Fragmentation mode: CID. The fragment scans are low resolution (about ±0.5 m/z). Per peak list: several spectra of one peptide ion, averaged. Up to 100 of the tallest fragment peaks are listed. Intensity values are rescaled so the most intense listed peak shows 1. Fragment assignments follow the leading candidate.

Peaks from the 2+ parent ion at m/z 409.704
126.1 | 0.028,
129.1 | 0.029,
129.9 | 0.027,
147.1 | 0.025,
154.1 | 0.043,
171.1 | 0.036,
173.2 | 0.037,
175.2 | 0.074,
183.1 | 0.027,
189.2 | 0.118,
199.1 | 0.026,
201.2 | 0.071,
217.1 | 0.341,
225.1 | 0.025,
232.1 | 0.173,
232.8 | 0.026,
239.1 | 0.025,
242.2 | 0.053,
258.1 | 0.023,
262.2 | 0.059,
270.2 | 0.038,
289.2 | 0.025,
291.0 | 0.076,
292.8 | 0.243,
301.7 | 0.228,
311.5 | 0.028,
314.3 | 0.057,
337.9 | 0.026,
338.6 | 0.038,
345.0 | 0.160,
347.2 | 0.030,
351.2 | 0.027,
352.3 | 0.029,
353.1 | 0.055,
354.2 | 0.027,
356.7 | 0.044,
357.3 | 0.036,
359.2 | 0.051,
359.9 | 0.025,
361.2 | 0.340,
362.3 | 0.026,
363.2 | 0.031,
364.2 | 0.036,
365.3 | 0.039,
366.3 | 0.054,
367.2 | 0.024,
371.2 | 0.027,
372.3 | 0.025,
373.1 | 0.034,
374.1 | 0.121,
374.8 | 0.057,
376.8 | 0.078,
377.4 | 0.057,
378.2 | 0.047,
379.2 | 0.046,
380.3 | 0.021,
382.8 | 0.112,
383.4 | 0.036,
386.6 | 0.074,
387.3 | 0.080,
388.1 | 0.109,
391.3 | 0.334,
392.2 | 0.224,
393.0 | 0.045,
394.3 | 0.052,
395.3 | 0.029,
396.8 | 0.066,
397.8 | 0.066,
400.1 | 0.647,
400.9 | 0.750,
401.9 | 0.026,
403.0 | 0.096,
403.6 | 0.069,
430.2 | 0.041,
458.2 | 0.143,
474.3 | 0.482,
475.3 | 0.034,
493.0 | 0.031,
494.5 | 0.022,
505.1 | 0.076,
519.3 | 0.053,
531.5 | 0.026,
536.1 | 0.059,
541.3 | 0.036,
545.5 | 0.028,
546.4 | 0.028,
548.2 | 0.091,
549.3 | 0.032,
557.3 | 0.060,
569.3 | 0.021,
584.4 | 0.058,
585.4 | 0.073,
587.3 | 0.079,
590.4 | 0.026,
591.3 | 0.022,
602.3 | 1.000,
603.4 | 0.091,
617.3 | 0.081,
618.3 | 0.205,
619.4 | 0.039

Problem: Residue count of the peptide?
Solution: Its length is 7 residues.

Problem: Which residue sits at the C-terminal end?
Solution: Arginine, i.e. R.

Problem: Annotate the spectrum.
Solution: 175.2: y1, 232.1: y2, 361.2: y3, 474.3: y4, 602.3: y5, 301.7: y5^2, 217.1: b2, 345.0: b3, 458.2: b4, 587.3: b5, 292.8: y5-H2O^2, 199.1: b2-H2O, 569.3: b5-H2O, 189.2: a2, 400.9: precursor-H2O^2, 362.3: y3 13C, 475.3: y4 13C, 603.4: y5 13C

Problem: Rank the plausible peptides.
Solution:
* SEQIEGR | secure, 99%

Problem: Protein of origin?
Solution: Methionine aminopeptidase 1 (fma1, O59730), residues 107 to 113.

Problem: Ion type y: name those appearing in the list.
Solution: y1, y2, y3, y4 and y5.